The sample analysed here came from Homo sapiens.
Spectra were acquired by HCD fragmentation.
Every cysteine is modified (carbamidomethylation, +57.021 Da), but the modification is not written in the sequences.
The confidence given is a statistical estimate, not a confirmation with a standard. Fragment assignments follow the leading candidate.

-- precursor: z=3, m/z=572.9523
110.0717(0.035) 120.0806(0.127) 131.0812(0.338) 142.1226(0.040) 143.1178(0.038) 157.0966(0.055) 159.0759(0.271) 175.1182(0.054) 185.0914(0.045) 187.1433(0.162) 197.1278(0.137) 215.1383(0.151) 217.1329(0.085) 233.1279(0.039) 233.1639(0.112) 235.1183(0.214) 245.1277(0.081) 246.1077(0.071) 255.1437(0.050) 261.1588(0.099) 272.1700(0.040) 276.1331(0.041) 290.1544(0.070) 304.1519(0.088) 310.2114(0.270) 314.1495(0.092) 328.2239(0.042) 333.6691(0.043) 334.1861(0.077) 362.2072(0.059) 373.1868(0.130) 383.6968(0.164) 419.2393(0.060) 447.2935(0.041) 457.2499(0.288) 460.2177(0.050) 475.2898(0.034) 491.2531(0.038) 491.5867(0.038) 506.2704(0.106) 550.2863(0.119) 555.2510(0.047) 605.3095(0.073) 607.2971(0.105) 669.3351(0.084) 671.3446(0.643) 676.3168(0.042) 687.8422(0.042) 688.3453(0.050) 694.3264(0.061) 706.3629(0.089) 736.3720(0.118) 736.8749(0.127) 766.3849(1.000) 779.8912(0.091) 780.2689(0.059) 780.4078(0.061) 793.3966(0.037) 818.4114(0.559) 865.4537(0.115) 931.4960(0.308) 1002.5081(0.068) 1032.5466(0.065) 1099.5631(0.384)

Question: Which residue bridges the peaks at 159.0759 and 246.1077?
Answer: The residue matching the gap of 87.0318 is serine (S), residue mass 87.0320.

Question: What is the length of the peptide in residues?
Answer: The peptide is 15 residues long.

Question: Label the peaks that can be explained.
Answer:
- 766.38: y6+
- 1099.56: y9+
- 131.08: a2+
- 159.08: b2+
- 235.12: int(PH)
- 383.70: y6++
- 197.13: int(VP)
- 373.19: int(PFQ)
- 736.87: y12++ isotope
- 120.08: F immonium
- 550.29: y9++
- 736.37: y12++
- 865.45: y7+
- 506.27: y4+
- 607.30: int(PFQPH)
- 779.89: y13++
- 706.36: int(PFQPHV)
- 669.34: y5+
- 245.13: y4-NH3++
- 334.19: int(PHV)
- 605.31: y10-H2O++
- 246.11: b3+
- 1002.51: y8+
- 419.24: y3+
- 157.10: int(SP-CO)
- 175.12: y1+
- 460.22: int(SPFQ)
- 688.35: y11++ isotope
- 185.09: int(SP)
- 687.84: y11++
- 276.13: int(FQ)
- 491.59: y12+++ isotope
- 491.25: y12+++
- 110.07: H immonium

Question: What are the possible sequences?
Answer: SASPFQPHVPYSPFR
P(correct): 98%